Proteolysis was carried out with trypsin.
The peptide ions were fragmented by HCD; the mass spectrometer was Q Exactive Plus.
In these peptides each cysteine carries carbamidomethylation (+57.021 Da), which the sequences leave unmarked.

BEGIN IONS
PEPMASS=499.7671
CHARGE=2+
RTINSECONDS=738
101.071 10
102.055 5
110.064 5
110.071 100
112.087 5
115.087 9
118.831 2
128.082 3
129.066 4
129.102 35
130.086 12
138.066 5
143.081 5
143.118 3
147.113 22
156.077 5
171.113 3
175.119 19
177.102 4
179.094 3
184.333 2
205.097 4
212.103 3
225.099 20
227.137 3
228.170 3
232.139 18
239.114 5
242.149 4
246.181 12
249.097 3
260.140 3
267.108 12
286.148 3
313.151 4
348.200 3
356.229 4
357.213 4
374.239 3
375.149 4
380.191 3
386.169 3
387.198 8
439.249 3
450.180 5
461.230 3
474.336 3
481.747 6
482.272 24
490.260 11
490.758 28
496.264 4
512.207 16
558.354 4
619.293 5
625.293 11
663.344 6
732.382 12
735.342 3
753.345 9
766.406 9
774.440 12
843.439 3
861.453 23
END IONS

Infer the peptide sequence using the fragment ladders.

Precursor neutral mass is 997.520 Da (m/z 499.7671, charge state 2+).

y series | from C-terminus | start H2O + H+ (19.018):
y1 147.113: +128.095 = K
y2 246.181: +99.068 = V
y3 374.239: +128.058 = Q
y5 558.354: +184.115 = tentatively A + L/I, order unknown
y7 774.440: +216.086 = tentatively D + T, or E + S, order unknown
y8 861.453: +87.013 = S
Subtract the last y ion from the whole peptide (MH+): 137.07 = H

The b-ion series, read from the N-terminus, with a start of 1.007 (one proton):
b2 225.099: +224.092 = tentatively H + S, order unknown
b(n) 512.207: +287.108 = tentatively T + W, order unknown
b(n) 625.293: +113.086 = L/I
b(n) 753.345: +128.052 = Q
From: last b ion; to: whole peptide (MH+ - H2O); difference: 227.17 = tentatively K + V, order unknown

Given the precursor mass, the b ion at 512.207 and the y ion at 558.354 break bonds that are 71.03 apart: A

Together the steps give HS[216.086 Da]ALQVK, with each open stretch written as its mass. L is written for L/I.

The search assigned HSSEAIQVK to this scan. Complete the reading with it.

The gap of 216.086 is SE, calculated 216.075.
Total: 997.519 Da calculated, 997.520 Da from the precursor.

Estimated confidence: 99%
Peak identities: 147.113 [y1], 246.181 [y2], 374.239 [y3], 558.354 [y5], 774.440 [y7], 861.453 [y8], 225.099 [b2], 512.207 [b5], 625.293 [b6], 313.151 [b6^2], 753.345 [b7], 129.102 [y1-18], 130.086 [y1-17], 228.170 [y2-18], 356.229 [y3-18], 357.213 [y3-17], 735.342 [b7-18], 490.758 [precursor-18^2], 242.149 [int IQ], 375.149 [int SSEA], 101.071 [Imm-Q], 102.055 [Imm-E], 110.071 [Imm-H]